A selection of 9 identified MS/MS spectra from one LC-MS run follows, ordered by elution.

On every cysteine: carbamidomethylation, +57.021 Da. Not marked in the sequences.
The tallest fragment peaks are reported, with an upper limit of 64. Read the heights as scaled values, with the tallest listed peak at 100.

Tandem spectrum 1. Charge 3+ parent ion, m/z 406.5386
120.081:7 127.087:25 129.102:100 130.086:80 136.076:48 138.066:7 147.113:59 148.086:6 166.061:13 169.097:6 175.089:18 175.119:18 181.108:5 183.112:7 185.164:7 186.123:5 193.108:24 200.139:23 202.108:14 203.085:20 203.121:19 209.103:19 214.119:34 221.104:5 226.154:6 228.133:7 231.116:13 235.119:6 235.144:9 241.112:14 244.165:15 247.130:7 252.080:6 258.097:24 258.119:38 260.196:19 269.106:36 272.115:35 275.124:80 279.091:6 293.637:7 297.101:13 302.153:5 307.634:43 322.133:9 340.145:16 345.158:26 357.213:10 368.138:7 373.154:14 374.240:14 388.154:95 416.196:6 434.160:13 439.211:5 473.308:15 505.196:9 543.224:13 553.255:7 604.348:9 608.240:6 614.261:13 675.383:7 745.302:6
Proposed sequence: HHMHAMLNVK
Estimated confidence: firm
Error: -1.5 ppm
Ion assignments: 147.113: y1, 473.308: y4, 604.348: y5, 675.383: y6, 275.124: b2, 138.066: b2 2+, 543.224: b4, 272.115: b4 2+, 614.261: b5, 307.634: b5 2+, 745.302: b6, 373.154: b6 2+, 129.102: y1-H2O, 130.086: y1-NH3, 388.154: b3-H2O, 247.130: a2, 340.145: MHA internal

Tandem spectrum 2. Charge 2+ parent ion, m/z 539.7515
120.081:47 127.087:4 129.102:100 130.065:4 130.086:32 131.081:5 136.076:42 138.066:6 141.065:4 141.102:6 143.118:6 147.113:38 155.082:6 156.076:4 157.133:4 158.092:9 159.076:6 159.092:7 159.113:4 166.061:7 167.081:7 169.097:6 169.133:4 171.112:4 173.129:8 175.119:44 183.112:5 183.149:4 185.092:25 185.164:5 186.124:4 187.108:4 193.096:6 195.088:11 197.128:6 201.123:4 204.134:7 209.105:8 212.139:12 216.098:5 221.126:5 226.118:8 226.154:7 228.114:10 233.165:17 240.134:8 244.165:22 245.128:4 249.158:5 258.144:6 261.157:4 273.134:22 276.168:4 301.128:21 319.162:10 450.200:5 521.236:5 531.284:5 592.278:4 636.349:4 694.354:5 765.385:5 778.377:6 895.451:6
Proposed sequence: HYSVAAMGDK
Estimated confidence: firm
Error: -2.7 ppm
From protein: Biotin carboxylase (ACCUM_4114, A0A5S4EMU8)
Location: 107-116
Ion assignments: 147.113: y1, 319.162: y3, 450.200: y4, 521.236: y5, 592.278: y6, 778.377: y8, 301.128: b2, 129.102: y1-H2O, 130.086: y1-NH3, 273.134: a2, 240.134: SVA-H2O internal, 258.144: SVA internal, 136.076: Y immonium

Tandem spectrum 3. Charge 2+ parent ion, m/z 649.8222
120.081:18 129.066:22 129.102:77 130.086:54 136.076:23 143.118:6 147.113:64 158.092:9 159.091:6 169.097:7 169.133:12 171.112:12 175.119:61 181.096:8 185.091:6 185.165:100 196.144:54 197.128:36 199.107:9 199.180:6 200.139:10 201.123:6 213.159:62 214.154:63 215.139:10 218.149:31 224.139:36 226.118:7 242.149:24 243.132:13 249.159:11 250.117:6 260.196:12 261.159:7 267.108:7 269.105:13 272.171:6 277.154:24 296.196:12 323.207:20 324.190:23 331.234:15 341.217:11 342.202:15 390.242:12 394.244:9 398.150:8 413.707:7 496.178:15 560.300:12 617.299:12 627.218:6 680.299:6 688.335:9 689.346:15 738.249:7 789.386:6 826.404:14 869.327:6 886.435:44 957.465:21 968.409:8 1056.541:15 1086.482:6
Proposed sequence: VLEMHENDLAK
Estimated confidence: firm
Error: -2.9 ppm
Ion assignments: 147.113: y1, 218.149: y2, 331.234: y3, 560.300: y5, 689.346: y6, 826.404: y7, 413.707: y7 2+, 1086.482: y9, 213.159: b2, 342.202: b3, 968.409: b8, 129.102: y1-H2O, 130.086: y1-NH3, 200.139: y2-H2O, 201.123: y2-NH3, 324.190: b3-H2O, 185.165: a2, 398.150: EMH internal, 496.178: HEND internal

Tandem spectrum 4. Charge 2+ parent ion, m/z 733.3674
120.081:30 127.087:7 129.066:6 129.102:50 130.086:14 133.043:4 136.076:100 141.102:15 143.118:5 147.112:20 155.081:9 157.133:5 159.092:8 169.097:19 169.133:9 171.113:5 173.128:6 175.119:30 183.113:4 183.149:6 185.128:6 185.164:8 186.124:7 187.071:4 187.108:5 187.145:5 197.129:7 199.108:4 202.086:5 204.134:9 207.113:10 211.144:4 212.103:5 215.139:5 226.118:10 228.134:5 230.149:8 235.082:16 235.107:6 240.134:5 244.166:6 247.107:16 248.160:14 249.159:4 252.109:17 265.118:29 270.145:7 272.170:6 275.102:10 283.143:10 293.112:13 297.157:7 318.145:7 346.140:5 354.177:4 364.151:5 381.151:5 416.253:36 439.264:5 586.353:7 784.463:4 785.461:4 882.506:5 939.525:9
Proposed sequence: EYAYGPAQGLPATK
Estimated confidence: firm
Error: -3.2 ppm
Ion assignments: 147.112: y1, 248.160: y2, 416.253: y4, 586.353: y6, 785.461: y8, 882.506: y9, 939.525: y10, 293.112: b2, 364.151: b3, 129.102: y1-H2O, 130.086: y1-NH3, 230.149: y2-H2O, 275.102: b2-H2O, 346.140: b3-H2O, 265.118: a2, 226.118: GPA internal, 270.145: PAT internal, 297.157: PAQ internal, 318.145: YGP internal, 354.177: GPAQ internal, 136.076: Y immonium

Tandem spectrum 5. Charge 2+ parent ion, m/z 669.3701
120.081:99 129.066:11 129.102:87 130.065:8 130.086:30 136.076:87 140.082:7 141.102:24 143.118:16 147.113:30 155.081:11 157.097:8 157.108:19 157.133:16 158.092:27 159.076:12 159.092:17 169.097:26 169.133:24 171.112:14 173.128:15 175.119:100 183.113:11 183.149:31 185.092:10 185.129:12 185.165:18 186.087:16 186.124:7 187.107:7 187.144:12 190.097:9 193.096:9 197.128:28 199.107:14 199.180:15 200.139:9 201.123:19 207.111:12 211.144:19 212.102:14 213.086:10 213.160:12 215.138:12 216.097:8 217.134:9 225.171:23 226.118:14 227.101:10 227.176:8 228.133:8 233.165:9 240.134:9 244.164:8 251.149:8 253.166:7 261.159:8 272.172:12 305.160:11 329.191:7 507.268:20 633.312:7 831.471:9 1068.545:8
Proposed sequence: RIYGVLEGQFR
Estimated confidence: good
Error: +0.4 ppm
From protein: Small ribosomal subunit protein uS4 (rpsD, A0ABX1TYX7)
Location: 66-76
Ion assignments: 175.119: y1, 507.268: y4, 1068.545: y9, 831.471: b7, 157.108: y1-H2O, 158.092: y1-NH3, 305.160: y2-NH3, 253.166: b2-NH3, 120.081: F immonium, 136.076: Y immonium

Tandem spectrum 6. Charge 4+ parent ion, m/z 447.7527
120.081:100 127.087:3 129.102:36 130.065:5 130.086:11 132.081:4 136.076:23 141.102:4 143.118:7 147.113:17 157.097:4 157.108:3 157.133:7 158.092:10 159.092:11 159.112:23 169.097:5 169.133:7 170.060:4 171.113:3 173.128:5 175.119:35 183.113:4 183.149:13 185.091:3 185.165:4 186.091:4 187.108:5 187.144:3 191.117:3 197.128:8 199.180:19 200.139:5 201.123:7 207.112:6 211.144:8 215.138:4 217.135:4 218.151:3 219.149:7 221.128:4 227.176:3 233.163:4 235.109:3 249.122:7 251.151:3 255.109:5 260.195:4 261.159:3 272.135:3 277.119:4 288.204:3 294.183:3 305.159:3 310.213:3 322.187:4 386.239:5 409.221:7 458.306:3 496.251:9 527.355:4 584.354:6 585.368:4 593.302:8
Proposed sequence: LIDRPLRPSFPSSFR
Estimated confidence: good
Error: -1.4 ppm
From protein: Polyribonucleotide nucleotidyltransferase (pnpA, R4YZK4)
Location: 106-120
Ion assignments: 175.119: y1, 322.187: y2, 409.221: y3, 496.251: y4, 593.302: y5, 227.176: b2, 157.108: y1-H2O, 158.092: y1-NH3, 305.159: y2-NH3, 199.180: a2, 120.081: F immonium

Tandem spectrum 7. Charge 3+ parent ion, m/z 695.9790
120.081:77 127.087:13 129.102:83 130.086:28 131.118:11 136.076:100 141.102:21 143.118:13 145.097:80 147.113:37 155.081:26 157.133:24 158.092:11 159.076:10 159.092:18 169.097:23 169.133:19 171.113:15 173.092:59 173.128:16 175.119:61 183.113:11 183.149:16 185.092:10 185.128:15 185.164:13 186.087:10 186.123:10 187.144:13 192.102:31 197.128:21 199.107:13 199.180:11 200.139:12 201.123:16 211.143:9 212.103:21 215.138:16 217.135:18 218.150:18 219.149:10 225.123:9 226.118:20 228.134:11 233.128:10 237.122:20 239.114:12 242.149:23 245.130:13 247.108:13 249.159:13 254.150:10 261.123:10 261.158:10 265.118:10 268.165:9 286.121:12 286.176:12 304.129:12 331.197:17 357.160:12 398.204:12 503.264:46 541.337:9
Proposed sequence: TAIAGETHEYTDMYPGMAK
Estimated confidence: good
Error: -1.5 ppm
Ion assignments: 147.113: y1, 218.150: y2, 503.264: y5, 173.092: b2, 286.176: b3, 129.102: y1-H2O, 130.086: y1-NH3, 200.139: y2-H2O, 201.123: y2-NH3, 155.081: b2-H2O, 268.165: b3-H2O, 145.097: a2, 242.149: IAG internal, 286.121: PGM internal, 357.160: PGMA internal, 136.076: Y immonium

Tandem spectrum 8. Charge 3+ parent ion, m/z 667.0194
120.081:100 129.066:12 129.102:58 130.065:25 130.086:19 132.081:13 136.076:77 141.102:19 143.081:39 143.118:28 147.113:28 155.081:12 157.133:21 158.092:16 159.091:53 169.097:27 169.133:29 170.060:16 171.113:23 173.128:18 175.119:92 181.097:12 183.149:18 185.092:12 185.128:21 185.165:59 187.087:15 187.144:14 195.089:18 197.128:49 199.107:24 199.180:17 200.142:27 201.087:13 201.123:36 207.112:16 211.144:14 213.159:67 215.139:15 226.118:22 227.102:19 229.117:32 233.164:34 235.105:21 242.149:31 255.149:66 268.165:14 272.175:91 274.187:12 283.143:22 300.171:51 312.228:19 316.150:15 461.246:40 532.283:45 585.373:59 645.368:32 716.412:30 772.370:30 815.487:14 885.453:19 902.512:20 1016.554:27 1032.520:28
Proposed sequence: AAVEYALAGHNSVMPTIVR
Estimated confidence: firm
Error: +0.3 ppm
From protein: Pyrophosphate--fructose 6-phosphate 1-phosphotransferase (pfp, A0A1H2DNU0)
Location: 320-338
Ion assignments: 175.119: y1, 274.187: y2, 585.373: y5, 716.412: y6, 815.487: y7, 902.512: y8, 1016.554: y9, 143.081: b2, 242.149: b3, 158.092: y1-NH3, 136.076: Y immonium

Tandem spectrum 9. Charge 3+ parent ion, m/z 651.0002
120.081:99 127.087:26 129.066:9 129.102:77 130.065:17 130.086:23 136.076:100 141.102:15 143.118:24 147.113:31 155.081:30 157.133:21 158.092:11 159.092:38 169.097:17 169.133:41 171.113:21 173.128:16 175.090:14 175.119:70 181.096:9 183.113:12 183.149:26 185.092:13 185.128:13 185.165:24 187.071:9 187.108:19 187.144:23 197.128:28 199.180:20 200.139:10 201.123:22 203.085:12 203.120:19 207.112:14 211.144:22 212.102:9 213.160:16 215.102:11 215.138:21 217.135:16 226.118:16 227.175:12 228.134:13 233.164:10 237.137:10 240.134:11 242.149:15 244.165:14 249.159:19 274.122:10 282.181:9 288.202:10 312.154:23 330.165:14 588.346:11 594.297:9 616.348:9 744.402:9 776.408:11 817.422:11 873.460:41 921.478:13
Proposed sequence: HVIAGWEEGVPGMSVGGIR
Estimated confidence: good
Error: +0.3 ppm
From protein: Peptidyl-prolyl cis-trans isomerase (ACCUM_1807, A0A5S4ES03)
Location: 31-49
Ion assignments: 175.119: y1, 288.202: y2, 588.346: y6, 776.408: y8, 873.460: y9, 237.137: b2, 158.092: y1-NH3, 159.092: W immonium

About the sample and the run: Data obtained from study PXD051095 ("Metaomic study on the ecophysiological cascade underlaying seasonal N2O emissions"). Long-term metaproteomics, resolved with metagenomes, was combined with ex situ kinetic tests to study the ecophysiology of a nitrous oxide (N2O)-emitting wastewater treatment plant community across seasons. The aim was to find the environmental and operational triggers of nitrification imbalance that lead to N2O emissions. Runs are activated sludge biomass samples collected over time. Bead-beating in TEAB/NaDOC/B-PER, TCA precipitation, urea, DTT/IAA, trypsin digestion, HLB SPE; nanoLC C18 150-min gradient on Q Exactive Plus, DDA top10 HCD. Sample conditions: organism: wastewater treatment plant microbial community; extract: total protein, tryptic peptides. Proteolysis: trypsin. MS2 spectra: HCD, acquired on Q Exactive Plus.